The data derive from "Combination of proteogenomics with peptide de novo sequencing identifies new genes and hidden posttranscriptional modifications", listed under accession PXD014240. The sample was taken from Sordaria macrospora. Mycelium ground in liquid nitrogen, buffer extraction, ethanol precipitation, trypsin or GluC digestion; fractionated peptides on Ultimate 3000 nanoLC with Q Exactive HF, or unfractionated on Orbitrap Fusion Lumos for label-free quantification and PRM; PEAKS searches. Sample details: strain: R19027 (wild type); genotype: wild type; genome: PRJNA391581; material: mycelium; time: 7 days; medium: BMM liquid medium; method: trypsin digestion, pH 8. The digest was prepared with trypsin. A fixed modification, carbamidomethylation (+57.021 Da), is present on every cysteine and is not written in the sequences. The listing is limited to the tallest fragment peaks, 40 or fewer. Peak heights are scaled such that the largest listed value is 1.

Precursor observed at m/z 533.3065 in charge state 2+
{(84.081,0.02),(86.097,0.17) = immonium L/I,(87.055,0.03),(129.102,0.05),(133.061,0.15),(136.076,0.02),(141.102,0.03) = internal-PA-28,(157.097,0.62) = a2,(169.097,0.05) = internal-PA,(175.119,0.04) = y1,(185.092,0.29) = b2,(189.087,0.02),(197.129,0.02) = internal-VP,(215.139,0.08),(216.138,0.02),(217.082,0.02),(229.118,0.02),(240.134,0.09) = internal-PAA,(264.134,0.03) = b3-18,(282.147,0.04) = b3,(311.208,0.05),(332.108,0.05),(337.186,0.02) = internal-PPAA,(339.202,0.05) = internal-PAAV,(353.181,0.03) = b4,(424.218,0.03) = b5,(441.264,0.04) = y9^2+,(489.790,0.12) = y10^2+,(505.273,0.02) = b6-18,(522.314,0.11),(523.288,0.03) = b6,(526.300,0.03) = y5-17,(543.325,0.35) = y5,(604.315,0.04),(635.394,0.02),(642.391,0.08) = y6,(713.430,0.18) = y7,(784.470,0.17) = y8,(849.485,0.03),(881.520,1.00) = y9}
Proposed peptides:
1. SPPAAVPAISR 0.99
PTMs: none; Molecular formula: C47H80N14O14; Error: +0.6 ppm; Share of listed intensity explained: 83%; Bond coverage: 7 of 10; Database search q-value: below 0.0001; Source protein: Ubiquitin-like domain-containing protein (SMACR_03923, A0A8S9A2C6); Species: Sordaria macrospora; Residues the ladder does not order: P7-S10